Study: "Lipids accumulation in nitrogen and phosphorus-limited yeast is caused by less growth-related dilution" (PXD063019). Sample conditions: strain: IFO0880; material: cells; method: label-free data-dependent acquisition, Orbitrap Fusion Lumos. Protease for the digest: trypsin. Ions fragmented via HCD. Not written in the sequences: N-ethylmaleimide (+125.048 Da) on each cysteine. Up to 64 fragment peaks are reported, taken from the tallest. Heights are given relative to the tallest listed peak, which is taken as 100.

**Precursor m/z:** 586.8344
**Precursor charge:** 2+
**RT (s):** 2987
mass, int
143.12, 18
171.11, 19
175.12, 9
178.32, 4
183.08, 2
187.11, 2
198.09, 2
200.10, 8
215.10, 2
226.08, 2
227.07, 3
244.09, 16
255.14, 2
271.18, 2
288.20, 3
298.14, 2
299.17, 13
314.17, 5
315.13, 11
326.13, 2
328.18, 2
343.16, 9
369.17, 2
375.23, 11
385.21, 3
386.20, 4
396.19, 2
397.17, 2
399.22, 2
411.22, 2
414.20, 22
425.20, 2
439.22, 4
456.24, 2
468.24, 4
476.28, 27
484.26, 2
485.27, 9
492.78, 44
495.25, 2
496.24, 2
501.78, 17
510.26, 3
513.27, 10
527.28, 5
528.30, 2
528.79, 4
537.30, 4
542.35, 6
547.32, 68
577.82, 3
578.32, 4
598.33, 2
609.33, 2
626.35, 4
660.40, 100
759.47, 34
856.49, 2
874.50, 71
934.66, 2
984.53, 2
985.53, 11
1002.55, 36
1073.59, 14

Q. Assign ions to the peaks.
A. 175.12 = y1 +R | 288.20 = y2 +L | 375.23 = y3 +S | 476.28 = y4 +T | 547.32 = y5 +A | 660.40 = y6 +L | 759.47 = y7 +V | 874.50 = y8 +D | 1002.55 = y9 +Q | 501.78 = y9++ | 1073.59 = y10 +A | 537.30 = y10++ | 171.11 = b2 +VA | 299.17 = b3 +Q | 414.20 = b4 +D | 513.27 = b5 +V | 626.35 = b6 +L | 856.49 = y8-H2O | 985.53 = y9-NH3 | 492.78 = y9-H2O++ | 528.79 = y10-NH3++ | 396.19 = b4-H2O | 397.17 = b4-NH3 | 495.25 = b5-H2O | 143.12 = a2 | 271.18 = a3 | 386.20 = a4 | 485.27 = a5 | 577.82 = prec-H2O++ | 578.32 = prec-NH3++ | 187.11 = internal-DV-CO | 200.10 = internal-AQ | 215.10 = internal-DV | 244.09 = internal-QD | 315.13 = internal-AQD | 328.18 = internal-DVL | 343.16 = internal-QDV | 399.22 = internal-DVLA | 456.24 = internal-QDVL

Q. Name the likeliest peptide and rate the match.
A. VAQDVLATSLR, probability 99%

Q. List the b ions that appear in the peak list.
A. b2, b3, b4, b5 and b6.